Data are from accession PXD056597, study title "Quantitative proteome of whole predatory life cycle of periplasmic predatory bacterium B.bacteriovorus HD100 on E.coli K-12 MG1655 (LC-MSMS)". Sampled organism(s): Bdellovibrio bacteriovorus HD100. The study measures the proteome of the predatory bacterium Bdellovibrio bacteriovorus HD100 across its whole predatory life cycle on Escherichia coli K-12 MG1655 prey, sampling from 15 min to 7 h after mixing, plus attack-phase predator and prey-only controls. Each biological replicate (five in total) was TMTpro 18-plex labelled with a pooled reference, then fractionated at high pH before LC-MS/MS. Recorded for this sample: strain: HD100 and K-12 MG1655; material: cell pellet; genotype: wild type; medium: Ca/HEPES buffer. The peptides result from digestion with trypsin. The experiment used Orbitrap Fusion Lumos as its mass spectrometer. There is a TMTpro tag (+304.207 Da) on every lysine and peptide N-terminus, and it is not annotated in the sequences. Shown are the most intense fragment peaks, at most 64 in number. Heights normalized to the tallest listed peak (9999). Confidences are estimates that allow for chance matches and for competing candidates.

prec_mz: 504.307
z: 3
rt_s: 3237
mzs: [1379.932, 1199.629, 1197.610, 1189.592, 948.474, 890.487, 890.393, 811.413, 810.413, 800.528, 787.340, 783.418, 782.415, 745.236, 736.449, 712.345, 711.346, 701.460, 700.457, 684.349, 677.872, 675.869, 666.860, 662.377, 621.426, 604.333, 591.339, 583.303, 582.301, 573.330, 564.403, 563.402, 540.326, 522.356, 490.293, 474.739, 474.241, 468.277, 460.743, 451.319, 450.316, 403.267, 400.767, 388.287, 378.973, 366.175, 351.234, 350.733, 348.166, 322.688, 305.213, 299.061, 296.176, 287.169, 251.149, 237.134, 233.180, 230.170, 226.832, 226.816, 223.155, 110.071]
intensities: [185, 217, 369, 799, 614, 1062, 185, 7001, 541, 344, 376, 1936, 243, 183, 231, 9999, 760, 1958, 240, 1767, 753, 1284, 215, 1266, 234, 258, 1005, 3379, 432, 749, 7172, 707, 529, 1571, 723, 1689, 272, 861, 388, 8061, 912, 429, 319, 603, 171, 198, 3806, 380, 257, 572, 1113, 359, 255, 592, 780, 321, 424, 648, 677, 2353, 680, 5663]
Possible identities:
1) GQTALDVAK | 0.99
Matched intensity: 20% | Bonds covered: 7 of 8 | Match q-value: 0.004 | Organism: Bdellovibrio bacteriovorus | Order not shown by the fragments: G1-Q2
Explained peaks: y1 at 451.32; y2 at 522.36; y3 at 621.43; y4 at 736.45; b2 at 490.29; b3 at 591.34; b4 at 662.38; b6 at 890.49; b3-H2O at 573.33; whole tag at 305.21
Likely also present: YDEVHLK (3+), giving y2 at 564.40; b2 at 583.30; y3 at 701.46; b3 at 712.35; y4 at 800.53; b4 at 811.41; b5 at 948.47